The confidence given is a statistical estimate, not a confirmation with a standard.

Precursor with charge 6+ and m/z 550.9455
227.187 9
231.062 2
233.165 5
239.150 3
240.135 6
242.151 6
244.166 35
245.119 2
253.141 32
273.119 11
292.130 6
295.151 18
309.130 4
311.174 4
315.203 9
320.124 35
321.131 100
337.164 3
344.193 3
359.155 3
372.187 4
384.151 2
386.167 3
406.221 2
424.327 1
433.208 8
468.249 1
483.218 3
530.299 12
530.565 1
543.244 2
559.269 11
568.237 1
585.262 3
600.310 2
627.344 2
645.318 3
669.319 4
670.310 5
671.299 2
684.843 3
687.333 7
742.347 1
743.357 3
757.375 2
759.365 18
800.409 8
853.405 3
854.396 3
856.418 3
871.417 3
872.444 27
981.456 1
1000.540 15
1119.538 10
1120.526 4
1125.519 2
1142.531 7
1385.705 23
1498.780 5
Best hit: N[Deamidated]GFIQSLKDDPSQSANVLGEAQKLNDSQAPK
Assignment confidence: strong
Competing matches: none
Chemical formula: C140H226N40O52 | Precursor error: +0.7 ppm | Share of listed intensity explained: 48% | Bond coverage: 12 of 30 | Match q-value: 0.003 | From protein: Immunoglobulin G-binding protein A (spa, P38507) | Residues: 62-92 | Taxon: Staphylococcus aureus | Residues the ladder does not order: N1-F3, Q5-D10, P11-V17, G19-Q22, S27-Q28, P30-K31
Peak annotations: 244.17: y2, 315.20: y3, 530.30: y5, 645.32: y6, 759.37: y7, 872.44: y8, 1000.54: y9, 1385.71: y13, 1498.78: y14, 320.12: b3, 433.21: b4, 1119.54: b10, 742.35: y7-NH3, 684.84: y13-NH3++, 1142.53: b22-NH3++, 292.13: a3, 231.06: int. DD, 242.15: int. IQ, 273.12: int. SAN, 359.16: int. KDD, 372.19: int. SANV, 386.17: int. GEAQ, 585.26: int. PSQSAN

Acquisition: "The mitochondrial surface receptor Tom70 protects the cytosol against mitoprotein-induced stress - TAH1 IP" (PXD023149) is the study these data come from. The origin of the sample is Saccharomyces cerevisiae. Sample details: material: cell lysate; extract: GFP-Trap immunoprecipitate. The digest was prepared with trypsin. Spectra were acquired on Q Exactive HF. Peaks come from MaxQuant's processed lists, in which most multiply charged fragments are given as 1+.